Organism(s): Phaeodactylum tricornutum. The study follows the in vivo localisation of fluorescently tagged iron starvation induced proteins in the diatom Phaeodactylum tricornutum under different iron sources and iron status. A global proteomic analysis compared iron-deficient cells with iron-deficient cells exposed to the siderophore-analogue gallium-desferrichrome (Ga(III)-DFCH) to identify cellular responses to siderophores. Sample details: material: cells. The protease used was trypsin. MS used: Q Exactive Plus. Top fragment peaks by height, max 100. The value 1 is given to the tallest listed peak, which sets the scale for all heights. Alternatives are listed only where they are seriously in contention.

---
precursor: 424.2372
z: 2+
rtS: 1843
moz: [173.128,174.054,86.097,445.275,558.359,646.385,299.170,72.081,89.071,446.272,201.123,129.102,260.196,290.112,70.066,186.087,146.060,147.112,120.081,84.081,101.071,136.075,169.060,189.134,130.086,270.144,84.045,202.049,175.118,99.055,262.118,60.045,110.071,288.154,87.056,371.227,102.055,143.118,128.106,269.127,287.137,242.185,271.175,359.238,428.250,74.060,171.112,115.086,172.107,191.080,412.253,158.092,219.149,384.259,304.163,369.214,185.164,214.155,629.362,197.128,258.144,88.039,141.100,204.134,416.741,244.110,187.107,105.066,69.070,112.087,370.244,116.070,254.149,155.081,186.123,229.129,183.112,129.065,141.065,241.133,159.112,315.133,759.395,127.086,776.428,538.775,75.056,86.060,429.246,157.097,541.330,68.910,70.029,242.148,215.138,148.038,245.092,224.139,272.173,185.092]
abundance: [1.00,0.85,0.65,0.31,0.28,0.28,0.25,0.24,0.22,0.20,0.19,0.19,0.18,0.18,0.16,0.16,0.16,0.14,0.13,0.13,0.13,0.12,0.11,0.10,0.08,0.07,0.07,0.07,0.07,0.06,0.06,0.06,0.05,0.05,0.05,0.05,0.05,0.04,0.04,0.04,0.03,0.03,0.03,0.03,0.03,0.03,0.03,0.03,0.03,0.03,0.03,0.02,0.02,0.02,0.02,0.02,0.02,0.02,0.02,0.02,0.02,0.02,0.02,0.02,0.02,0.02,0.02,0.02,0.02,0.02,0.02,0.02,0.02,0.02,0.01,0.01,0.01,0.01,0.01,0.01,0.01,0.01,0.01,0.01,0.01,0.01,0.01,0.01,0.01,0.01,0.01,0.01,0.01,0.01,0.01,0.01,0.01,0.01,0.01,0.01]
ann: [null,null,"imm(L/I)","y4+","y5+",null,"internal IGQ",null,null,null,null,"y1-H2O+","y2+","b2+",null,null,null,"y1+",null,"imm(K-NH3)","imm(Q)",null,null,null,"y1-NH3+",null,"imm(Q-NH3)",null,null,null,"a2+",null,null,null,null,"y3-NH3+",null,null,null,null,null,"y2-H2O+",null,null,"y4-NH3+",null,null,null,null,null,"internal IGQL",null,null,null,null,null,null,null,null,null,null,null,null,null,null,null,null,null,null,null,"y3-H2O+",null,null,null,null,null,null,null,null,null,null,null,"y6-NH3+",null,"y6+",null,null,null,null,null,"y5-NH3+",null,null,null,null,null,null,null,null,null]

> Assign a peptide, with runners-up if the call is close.
1. AW(+31.99)IGQLK (0.90)

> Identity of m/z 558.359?
The identity of the m/z 558.359 peak is y5+: the last 5 residues (IGQLK), charge 1+.

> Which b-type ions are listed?
b2.

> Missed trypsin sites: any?
There are none.

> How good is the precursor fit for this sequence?
Against the calculated m/z of 424.2373, the error is -0.1 ppm.